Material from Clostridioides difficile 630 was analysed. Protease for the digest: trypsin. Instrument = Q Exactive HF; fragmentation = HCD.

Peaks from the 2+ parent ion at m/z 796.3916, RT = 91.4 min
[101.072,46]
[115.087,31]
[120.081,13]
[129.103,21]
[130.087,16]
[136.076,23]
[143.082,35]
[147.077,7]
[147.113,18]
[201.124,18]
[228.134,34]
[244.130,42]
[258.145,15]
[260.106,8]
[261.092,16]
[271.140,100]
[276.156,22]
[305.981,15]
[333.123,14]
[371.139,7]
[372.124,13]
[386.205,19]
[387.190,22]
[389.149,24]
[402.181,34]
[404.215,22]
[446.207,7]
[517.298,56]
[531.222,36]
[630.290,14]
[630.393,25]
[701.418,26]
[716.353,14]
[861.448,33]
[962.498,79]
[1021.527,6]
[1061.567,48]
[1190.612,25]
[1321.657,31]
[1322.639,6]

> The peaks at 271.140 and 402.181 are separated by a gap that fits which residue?
The difference is 131.041, which corresponds to methionine (M), residue mass 131.040.

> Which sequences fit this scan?
* (carb)-VQMEVTC(cam)ALLQEK [90%]

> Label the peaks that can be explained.
101.07 Q immonium, 115.09 a1, 129.10 y1-H2O, 130.09 y1-NH3, 143.08 b1, 147.11 y1, 201.12 internal VT, 258.15 y2-H2O, 260.11 internal QM, 261.09 internal ME, 271.14 b2, 276.16 y2, 333.12 internal TC(cam)A, 371.14 internal QME-H2O, 386.21 y3-H2O, 387.19 y3-NH3, 389.15 internal QME, 402.18 b3, 404.22 y3, 446.21 internal TC(cam)AL, 517.30 y4, 531.22 b4, 630.29 b5, 701.42 y6, 716.35 y12-H2O 2+, 861.45 y7, 962.50 y8, 1061.57 y9, 1190.61 y10, 1321.66 y11

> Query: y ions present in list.
y1, y2, y3, y4, y6, y7, y8, y9, y10 and y11.

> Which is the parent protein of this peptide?
Tetracycline resistance protein Tn5397 (tetM, Q188V1), residues 394 to 406.

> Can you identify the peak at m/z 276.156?
m/z 276.156 = y2; the last 2 residues (EK), charge 1+.